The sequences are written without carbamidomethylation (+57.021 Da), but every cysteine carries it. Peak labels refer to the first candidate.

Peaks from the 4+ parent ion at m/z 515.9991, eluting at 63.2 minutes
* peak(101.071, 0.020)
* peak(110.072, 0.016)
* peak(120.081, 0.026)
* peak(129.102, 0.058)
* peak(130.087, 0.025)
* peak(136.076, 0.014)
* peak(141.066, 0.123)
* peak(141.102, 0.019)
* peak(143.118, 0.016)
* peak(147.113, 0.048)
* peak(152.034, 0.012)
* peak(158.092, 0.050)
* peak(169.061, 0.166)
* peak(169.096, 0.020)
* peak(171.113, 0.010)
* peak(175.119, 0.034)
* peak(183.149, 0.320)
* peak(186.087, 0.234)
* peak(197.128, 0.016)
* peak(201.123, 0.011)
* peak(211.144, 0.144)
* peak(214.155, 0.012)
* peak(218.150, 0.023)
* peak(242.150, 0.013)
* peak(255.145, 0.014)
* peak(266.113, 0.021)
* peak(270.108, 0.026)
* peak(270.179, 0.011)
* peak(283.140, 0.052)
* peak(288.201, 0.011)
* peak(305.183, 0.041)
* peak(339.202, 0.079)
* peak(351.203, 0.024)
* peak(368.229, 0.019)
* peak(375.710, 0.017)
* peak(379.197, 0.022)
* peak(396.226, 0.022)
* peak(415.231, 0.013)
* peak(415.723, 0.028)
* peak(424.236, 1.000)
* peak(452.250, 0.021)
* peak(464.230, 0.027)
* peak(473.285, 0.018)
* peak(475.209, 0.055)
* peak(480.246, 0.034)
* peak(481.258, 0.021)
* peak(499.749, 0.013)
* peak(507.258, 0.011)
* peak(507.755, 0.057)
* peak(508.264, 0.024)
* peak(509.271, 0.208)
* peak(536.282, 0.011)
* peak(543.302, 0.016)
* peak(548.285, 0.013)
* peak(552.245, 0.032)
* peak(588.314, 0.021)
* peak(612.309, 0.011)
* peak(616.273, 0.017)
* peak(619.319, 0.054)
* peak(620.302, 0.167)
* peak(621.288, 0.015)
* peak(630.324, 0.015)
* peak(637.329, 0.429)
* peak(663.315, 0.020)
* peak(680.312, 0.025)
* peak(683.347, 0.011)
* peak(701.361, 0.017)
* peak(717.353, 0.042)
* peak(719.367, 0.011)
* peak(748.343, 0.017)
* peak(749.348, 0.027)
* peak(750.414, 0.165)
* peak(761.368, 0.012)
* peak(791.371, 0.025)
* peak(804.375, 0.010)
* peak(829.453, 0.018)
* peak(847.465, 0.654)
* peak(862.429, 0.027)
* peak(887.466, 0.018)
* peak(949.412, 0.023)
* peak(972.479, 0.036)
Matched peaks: {"immonium H": 110.072, "y1-NH3": 158.092, "y1": 175.119, "y7^2": 415.723, "y4": 473.285, "b9^2": 475.209, "y10-NH3^2": 499.749, "y10^2": 508.264, "y11-NH3^2": 548.285, "b4": 552.245, "y5": 588.314, "b13^2": 616.273, "b6": 680.312, "y6": 717.353, "y8": 887.466, "b9": 949.412}
Proposed sequence: HREEGAPGDPGAGLEDNLAR
Probability correct: 90%
Close rivals: none found
Modified residues: none | Molecular formula: C84H133N29O32 | Backbone bonds with an ion: 10 of 19 | Neutral mass: 2059.967 Da | Order taken from the database: H1-E4, G5-A6, P7-D9, G11-A12, N17-A19
Another precursor seems to contribute: ANPIQGFSAK, 2+, precursor 516.78. Ions: y1 147.113, b2 186.087, y2 218.150, b3 283.140, y3 305.183, b4 396.226, y4 452.250, y5 509.271, y6 637.329, y7 750.414, y8 847.465

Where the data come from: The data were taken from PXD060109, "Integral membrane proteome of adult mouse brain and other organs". Sample source (organism): Mus musculus. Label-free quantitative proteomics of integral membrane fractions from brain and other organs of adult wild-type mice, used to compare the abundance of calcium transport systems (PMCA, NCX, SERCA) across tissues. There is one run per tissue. Sample conditions: genotype: wild type; material: bladder; extract: integral membrane fraction (carbonate-extracted); time: adult. The protease here was trypsin.